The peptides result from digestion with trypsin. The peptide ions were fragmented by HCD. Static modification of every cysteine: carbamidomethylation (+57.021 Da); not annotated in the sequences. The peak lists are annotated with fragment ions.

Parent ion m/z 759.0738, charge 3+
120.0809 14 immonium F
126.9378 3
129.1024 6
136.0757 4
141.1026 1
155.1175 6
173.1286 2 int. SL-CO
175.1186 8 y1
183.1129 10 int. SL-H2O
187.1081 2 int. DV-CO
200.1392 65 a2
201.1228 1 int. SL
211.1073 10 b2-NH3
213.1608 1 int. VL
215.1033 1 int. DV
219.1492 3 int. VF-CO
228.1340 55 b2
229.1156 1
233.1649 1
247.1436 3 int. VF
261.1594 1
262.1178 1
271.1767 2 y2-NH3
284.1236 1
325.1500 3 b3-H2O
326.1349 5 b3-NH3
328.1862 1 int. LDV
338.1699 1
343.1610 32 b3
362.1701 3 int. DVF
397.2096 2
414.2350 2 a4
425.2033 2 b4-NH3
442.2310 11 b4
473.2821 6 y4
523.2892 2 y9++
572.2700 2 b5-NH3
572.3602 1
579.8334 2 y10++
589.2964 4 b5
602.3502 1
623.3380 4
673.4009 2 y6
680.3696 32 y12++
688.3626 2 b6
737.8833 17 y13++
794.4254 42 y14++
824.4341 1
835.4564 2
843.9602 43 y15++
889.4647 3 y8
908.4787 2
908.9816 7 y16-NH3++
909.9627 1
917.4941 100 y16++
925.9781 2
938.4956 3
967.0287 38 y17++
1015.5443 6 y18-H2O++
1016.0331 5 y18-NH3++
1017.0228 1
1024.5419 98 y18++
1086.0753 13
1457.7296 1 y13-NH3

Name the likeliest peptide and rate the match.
{"NLDVFVLDNSLRESTVGQLR": "99%"}